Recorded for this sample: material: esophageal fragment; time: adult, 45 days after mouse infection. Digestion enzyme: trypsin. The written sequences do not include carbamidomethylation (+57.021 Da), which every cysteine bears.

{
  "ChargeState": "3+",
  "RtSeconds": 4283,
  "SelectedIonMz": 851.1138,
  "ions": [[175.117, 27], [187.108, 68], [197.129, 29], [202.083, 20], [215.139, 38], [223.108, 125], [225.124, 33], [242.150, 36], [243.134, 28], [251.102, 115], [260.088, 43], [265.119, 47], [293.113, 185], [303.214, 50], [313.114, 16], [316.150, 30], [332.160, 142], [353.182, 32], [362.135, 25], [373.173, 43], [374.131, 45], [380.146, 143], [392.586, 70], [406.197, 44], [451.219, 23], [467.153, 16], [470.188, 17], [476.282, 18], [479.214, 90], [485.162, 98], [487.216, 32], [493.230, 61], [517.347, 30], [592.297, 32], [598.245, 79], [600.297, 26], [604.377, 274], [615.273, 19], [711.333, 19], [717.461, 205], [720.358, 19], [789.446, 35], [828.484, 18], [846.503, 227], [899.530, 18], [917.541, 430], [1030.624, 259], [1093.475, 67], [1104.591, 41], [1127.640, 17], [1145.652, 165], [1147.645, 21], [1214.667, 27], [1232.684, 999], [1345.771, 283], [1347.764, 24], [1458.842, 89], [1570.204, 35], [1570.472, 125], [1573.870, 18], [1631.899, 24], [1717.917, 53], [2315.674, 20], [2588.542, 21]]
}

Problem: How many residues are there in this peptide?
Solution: Length: 23 residues.

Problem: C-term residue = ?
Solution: Lysine (K)

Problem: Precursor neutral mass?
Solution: Computed: 2550.320 Da. Method: (m/z − 1.00728) × 3.

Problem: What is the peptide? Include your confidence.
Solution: VSYELQNSGDLISDIAEISTIRK
Assignment confidence: firm
Lower-ranked matches: none close

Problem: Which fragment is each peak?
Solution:
1232.684: y11
917.541: y8
1345.771: y12
604.377: y5
1030.624: y9
846.503: y7
717.461: y6
293.113: internal YE
1145.652: y10
380.146: internal SYE
332.160: b3-H2O
223.108: internal SY-CO
251.102: internal SY
479.214: b4
1458.842: y13
187.108: b2
1093.475: b10
493.230: internal SYEL
1717.917: y16
303.214: y2
265.119: internal YE-CO
374.131: internal NSGD
406.197: internal YEL
260.088: internal SGD
373.173: internal SGDL
215.139: internal TI
242.150: internal LQ
225.124: internal EL-H2O
592.297: b5
316.150: internal ISD
517.347: y4
197.129: internal TI-H2O
243.134: internal EL
1214.667: y11-H2O
362.135: internal SYE-H2O
451.219: a4
202.083: internal NS
720.358: b6
899.530: y8-H2O
1573.870: y14
1127.640: y10-H2O